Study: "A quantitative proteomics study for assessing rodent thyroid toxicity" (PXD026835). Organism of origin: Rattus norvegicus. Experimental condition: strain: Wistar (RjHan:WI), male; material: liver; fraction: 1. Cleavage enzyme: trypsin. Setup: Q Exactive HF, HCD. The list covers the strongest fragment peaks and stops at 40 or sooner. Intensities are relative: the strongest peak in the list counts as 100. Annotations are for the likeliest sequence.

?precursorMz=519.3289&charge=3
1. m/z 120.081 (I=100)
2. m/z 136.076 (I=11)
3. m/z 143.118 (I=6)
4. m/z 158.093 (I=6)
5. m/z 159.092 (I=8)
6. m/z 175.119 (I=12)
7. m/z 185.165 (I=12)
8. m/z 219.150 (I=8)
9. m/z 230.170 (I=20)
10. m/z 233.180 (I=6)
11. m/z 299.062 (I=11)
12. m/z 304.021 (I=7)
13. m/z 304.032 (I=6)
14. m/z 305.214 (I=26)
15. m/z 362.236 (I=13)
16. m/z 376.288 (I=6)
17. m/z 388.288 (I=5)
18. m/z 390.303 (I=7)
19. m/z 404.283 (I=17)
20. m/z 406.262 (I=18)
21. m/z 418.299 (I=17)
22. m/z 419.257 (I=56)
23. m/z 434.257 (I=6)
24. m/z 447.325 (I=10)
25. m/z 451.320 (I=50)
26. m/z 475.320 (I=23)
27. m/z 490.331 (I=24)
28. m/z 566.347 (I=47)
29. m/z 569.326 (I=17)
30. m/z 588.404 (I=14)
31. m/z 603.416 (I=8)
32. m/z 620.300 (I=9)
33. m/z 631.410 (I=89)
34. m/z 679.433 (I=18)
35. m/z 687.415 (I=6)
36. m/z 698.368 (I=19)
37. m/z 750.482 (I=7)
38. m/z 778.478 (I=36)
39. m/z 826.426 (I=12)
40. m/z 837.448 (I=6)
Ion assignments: 120.081 imm(F), 631.410 b(3), 419.257 b(1), 451.320 y(1), 566.347 y(2), 778.478 b(4), 305.214 cleaved tag, 490.331 a(2), 679.433 y(3), 603.416 a(3), 750.482 a(4)
Rank 1: (+304.21)-NVLFVIDK(+304.21), probability 0.99
Modified residues: a TMTpro tag on the N-terminus and a TMTpro tag on K8
Chemical formula: C61[13C]14H124N12[15N]4O18
Calculated monoisotopic mass: 1554.9631 Da
Share of listed intensity explained: 59%
Order not shown by the fragments: V2-L3